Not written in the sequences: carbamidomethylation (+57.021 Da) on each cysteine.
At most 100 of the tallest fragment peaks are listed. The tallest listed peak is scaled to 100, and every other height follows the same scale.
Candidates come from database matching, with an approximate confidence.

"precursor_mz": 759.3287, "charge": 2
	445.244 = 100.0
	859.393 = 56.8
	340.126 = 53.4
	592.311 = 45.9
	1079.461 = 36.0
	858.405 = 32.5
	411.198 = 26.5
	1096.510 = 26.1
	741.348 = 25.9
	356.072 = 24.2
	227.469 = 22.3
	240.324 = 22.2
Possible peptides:
#1 (-17.03)-QNNVDENEFPNSK (highly likely)
PTMs: cyclisation to pyroglutamate on the N-terminus; Chemical formula: C63H92N18O26; Theoretical neutral mass: 1516.6430 Da; Precursor mass error: -0.1 ppm; Bond coverage: 4 of 12; Observed mass: 1516.643 Da; Order taken from the database: Q1-N3, D5-E8, P10-K13
Interpreted peaks:
  445.244 y4
  592.311 y5
  1079.461 y9
  340.126 b3

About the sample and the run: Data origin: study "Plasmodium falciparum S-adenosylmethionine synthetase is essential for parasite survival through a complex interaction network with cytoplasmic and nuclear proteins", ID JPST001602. The sample: organism: Plasmodium falciparum; strain: NF54; extract: streptavidin pull-down of biotinylated proteins; method: nanoLC-MS/MS Orbitrap Exploris 480 DDA positive mode. Digestion was done with trypsin. Fragmentation mode: HCD.